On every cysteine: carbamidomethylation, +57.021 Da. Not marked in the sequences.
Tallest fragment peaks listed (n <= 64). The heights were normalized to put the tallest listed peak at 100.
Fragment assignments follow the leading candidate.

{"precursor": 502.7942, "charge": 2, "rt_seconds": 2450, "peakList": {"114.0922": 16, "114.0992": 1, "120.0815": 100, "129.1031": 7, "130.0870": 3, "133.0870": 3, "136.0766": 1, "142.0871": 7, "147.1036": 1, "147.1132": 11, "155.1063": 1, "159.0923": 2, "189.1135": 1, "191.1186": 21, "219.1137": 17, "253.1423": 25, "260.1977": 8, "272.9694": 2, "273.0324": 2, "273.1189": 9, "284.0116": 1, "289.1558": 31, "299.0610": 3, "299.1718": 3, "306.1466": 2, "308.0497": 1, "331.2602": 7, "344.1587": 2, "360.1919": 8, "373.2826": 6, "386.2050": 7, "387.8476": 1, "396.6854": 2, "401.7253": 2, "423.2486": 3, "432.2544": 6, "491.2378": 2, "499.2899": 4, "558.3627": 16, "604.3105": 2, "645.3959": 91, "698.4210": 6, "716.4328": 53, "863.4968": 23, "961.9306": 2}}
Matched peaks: 147.11 y1; 260.20 y2; 373.28 y3; 558.36 y5; 645.40 y6; 716.43 y7; 863.50 y8; 432.25 y8^2+; 142.09 b1; 289.16 b2; 360.19 b3; 129.10 y1-H2O; 130.09 y1-NH3; 698.42 y7-H2O; 423.25 y8-H2O^2+; 114.09 a1; 191.12 int(FA-CO); 219.11 int(FA); 273.12 int(SGQ); 299.17 int(GQL); 306.15 int(FAS); 344.16 int(ASGQ); 386.21 int(SGQL); 120.08 imm(F)
Match: (+42.01)-VFASGQLLK
Estimated confidence: 99%
Mods: acetylation on the N-terminus | Formula: C47H77N11O13 | Theoretical neutral mass: 1003.5702 Da | Precursor error: +3.6 ppm | Cleavages seen: 7 of 8 | Protein: Interleukin-1 receptor-like 1 (IL1RL1, Q01638) | Residues: 65-73 | Protein's organism: Homo sapiens

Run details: Organism: Homo sapiens. The enzyme used for digestion was trypsin. Fragmentation = HCD.